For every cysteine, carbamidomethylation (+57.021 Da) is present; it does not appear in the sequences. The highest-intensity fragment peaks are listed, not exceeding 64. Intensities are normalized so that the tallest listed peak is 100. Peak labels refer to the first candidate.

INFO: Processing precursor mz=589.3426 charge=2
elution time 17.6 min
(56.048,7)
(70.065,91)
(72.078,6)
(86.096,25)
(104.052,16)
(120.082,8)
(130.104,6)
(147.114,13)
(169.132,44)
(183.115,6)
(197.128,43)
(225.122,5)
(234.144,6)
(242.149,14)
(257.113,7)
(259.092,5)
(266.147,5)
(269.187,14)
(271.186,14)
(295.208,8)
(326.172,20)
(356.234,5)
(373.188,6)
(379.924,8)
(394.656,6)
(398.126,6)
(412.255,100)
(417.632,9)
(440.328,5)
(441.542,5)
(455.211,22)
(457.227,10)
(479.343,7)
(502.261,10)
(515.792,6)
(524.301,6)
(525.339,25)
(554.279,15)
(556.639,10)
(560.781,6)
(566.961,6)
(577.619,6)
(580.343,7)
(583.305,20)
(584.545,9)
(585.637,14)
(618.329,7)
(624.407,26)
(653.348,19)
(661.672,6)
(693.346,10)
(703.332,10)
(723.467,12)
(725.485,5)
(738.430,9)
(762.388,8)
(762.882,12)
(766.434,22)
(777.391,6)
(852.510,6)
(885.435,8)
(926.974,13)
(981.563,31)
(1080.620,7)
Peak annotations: 70.07: P immonium; 72.08: V immonium; 86.10: L/I immonium; 147.11: y1; 169.13: a2; 197.13: b2; 259.09: internal EE; 266.15: internal PPA; 326.17: b3; 412.26: y4; 455.21: b4; 457.23: internal VEEV; 525.34: y5; 554.28: b5; 580.34: precursor-18^2; 624.41: y6; 653.35: b6; 723.47: y7; 766.43: b7; 852.51: y8; 981.56: y9; 1080.62: y10
Top hit: PVEEVVLPPAK [confident]
Elemental formula: C55H92N12O16; Calculated monoisotopic mass: 1176.6754 Da; Intensity explained: 61%; Cleavages seen: 8 of 10; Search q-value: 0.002; Protein match: Glyceraldehyde-3-phosphate dehydrogenase (GAPDHS, A0A3Q2LU41); Location: 46-56; Taxon: Equus caballus; Neutral mass: 1176.671 Da

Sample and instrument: The biological source of the sample is Equus caballus. The sample: material: spermatozoa; method: reversed-phase UHPLC, positive ESI, Q-TOF, auto MS/MS, label-free. The proteins had been digested by trypsin. MS/MS fragmentation: CID.